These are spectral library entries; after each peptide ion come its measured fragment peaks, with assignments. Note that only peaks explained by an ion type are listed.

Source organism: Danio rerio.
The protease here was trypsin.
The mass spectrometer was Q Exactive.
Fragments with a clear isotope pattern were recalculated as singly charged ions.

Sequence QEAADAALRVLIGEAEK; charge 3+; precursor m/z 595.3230
peak 101.071 I=16 "a1"
peak 102.055 I=40 "imm. E"
peak 129.102 I=65 "y1-H2O"
peak 130.086 I=46 "y1-NH3"
peak 147.113 I=88 "y1"
peak 240.098 I=21 "b2-H2O"
peak 241.081 I=27 "b2-NH3"
peak 258.108 I=31 "b2"
peak 258.145 I=25 "y2-H2O"
peak 312.119 I=45 "b3-NH3"
peak 347.193 I=22 "y3"
peak 533.254 I=18 "y5"
peak 646.340 I=17 "y6"
peak 1120.605 I=14 "b11-H2O"
peak 1198.710 I=27 "y11"
peak 1269.750 I=82 "y12"
peak 1384.776 I=100 "y13"
peak 1419.757 I=38 "b14-H2O"
peak 1455.813 I=61 "y14"
peak 1490.794 I=16 "b15-H2O"
peak 1526.851 I=86 "y15"
P(correct): 99%

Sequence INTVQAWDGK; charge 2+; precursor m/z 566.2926
peak 101.071 I=13 "imm. Q"
peak 129.102 I=44 "y1-H2O"
peak 130.087 I=15 "y1-NH3"
peak 147.113 I=31 "y1"
peak 159.091 I=14 "imm. W"
peak 173.129 I=46 "internal TV-CO"
peak 183.113 I=48 "internal TV-H2O"
peak 200.103 I=14 "internal QA"
peak 200.139 I=20 "a2"
peak 201.123 I=40 "internal TV"
peak 204.134 I=79 "y2"
peak 211.108 I=34 "b2-NH3"
peak 216.098 I=22 "internal NT"
peak 228.134 I=100 "b2"
peak 311.171 I=42 "b3-H2O"
peak 319.161 I=46 "y3"
peak 329.181 I=42 "b3"
peak 505.240 I=62 "y4"
peak 576.276 I=78 "y5"
peak 686.325 I=20 "y6-H2O"
peak 687.308 I=70 "y6-NH3"
peak 704.335 I=80 "y6"
peak 803.406 I=41 "y7"
peak 904.451 I=100 "y8"
peak 1001.466 I=16 "y9-NH3"
peak 1018.492 I=57 "y9"
P(correct): 99%